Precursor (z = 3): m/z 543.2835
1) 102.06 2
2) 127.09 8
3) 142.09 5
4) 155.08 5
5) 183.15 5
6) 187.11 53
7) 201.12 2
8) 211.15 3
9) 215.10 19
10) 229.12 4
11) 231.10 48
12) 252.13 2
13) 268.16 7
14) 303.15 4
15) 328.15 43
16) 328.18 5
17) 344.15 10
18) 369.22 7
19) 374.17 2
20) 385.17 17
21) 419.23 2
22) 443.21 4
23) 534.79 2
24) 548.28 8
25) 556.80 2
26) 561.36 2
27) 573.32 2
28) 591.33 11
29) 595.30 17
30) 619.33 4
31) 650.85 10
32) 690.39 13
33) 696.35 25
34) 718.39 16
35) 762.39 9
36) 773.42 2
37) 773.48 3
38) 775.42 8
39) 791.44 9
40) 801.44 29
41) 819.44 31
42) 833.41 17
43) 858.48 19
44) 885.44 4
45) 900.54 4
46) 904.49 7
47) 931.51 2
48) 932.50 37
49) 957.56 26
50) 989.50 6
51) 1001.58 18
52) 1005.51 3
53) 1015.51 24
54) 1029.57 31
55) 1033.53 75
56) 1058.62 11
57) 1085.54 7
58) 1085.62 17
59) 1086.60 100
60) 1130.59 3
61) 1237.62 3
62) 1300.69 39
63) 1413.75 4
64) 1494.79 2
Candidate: DVEVYRAVTPLGPPD
Assignment confidence: 99%
Also possible: none found
Formula: C73H114N18O24
Monoisotopic mass: 1626.8253 Da
Cleavages seen: 12 of 14
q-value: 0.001
From protein: HLA class II histocompatibility antigen, DQ beta 1 chain (HLA-DQB1, P01920)
Residues: 75-89
Organism: Homo sapiens
Order not shown by the fragments: D1-V2, Y5-R6
Explained peaks:
127.09: internal GP-CO
155.08: internal GP
187.11: a2
215.10: b2
229.12: internal VE
231.10: y2
252.13: internal GPP
328.15: y3
344.15: b3
369.22: internal AVTP
385.17: y4
443.21: b4
548.28: internal EVYR
556.80: b10-H2O^2+
595.30: y6
650.85: b12^2+
696.35: y7
762.39: b6
833.41: b7
904.49: a8
932.50: b8
1015.51: b9-H2O
1033.53: b9
1130.59: b10
1300.69: b12
1413.75: y13
1494.79: b14

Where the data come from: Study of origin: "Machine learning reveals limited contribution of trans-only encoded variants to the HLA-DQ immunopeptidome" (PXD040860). Species: Homo sapiens. Sample details: run type: fraction series; strain: IHW09043; material: HLA-homozygous B lymphoblastoid cells; medium: RPMI with 15% fetal bovine serum and sodium pyruvate; extract: HLA-DQ-bound peptides (SPVL3 antibody affinity eluate); fraction: RP-HPLC fraction 21. Undigested sample; no protease applied. For these measurements the instrument was TripleTOF 5600.